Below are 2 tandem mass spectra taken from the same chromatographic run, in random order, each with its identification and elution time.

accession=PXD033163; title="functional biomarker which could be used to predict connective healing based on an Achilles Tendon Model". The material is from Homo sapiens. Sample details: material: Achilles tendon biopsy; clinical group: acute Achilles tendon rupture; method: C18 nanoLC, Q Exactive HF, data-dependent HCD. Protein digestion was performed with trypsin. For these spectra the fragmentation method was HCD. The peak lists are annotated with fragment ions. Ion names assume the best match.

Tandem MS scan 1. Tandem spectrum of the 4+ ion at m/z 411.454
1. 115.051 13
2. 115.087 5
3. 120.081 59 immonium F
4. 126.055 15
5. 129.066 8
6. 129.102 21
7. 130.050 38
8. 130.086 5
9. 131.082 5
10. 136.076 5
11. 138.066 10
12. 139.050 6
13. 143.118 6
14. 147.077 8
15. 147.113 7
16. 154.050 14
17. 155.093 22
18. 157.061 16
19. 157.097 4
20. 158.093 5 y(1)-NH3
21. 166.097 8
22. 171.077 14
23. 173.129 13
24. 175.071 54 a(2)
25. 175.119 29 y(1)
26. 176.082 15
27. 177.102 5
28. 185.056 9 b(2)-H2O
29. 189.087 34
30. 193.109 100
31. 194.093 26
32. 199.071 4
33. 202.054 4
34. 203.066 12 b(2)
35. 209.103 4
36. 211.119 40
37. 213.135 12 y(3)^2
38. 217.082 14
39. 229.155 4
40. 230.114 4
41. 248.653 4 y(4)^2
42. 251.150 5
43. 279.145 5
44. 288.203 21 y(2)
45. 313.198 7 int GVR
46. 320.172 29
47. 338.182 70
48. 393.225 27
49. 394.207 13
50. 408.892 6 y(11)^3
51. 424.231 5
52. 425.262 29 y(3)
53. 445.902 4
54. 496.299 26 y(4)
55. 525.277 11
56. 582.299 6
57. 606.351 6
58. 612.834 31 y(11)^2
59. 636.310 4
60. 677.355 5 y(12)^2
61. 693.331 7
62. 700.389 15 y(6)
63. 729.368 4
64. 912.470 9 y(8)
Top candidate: DSSEGVRPDGFAHIR
Estimated confidence: 99%
RT: 28.4 min

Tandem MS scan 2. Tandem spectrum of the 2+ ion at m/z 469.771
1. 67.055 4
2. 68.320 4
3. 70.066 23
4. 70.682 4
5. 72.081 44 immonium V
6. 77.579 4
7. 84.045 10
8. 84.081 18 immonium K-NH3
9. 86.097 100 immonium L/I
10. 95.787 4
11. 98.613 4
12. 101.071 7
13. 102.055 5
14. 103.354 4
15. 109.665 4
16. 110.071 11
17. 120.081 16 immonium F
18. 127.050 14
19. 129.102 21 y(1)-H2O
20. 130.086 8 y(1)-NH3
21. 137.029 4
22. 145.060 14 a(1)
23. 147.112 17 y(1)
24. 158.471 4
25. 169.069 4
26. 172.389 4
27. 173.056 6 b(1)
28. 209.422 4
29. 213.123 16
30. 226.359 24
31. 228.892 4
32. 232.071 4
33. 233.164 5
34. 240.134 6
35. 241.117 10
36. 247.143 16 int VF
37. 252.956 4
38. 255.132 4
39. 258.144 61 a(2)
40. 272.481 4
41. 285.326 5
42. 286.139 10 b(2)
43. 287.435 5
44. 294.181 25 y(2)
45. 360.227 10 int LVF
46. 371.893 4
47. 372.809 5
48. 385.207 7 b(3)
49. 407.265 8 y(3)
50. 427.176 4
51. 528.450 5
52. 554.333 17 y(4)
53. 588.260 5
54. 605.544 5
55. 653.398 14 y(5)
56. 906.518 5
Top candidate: [Carbamidomethyl]-DLVFIFK
Estimated confidence: 85%
Other possibilities: D[Carbamidomethyl]LVFIFK, probability 5%
RT: 83.2 min